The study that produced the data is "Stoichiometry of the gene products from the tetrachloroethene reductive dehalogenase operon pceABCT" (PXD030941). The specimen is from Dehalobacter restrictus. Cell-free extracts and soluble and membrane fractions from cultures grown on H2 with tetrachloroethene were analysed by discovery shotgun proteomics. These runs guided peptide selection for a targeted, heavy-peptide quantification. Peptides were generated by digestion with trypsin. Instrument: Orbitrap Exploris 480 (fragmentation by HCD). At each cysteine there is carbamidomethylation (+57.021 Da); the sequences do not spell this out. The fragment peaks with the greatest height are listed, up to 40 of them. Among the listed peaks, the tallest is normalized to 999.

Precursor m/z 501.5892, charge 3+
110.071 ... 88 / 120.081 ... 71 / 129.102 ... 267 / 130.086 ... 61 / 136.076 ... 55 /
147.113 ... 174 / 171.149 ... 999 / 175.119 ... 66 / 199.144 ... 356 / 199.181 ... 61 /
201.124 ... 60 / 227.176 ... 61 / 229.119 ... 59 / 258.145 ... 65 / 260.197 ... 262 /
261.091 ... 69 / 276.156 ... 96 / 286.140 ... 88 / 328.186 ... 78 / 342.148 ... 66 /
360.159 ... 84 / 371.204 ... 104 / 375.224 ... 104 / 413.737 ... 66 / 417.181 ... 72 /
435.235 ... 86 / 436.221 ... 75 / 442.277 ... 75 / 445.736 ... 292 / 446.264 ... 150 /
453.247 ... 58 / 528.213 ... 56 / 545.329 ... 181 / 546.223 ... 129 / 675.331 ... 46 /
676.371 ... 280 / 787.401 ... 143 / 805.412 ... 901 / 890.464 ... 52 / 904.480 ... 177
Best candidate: HTLTITDN(+0.98)GIGMTK, probability 0.55
Fragment matches: 147.113 y1 | 436.221 y4 | 453.247 b4 | 129.102 y1-H2O | 130.086 y1-NH3 | 435.235 b4-H2O | 110.071 H immonium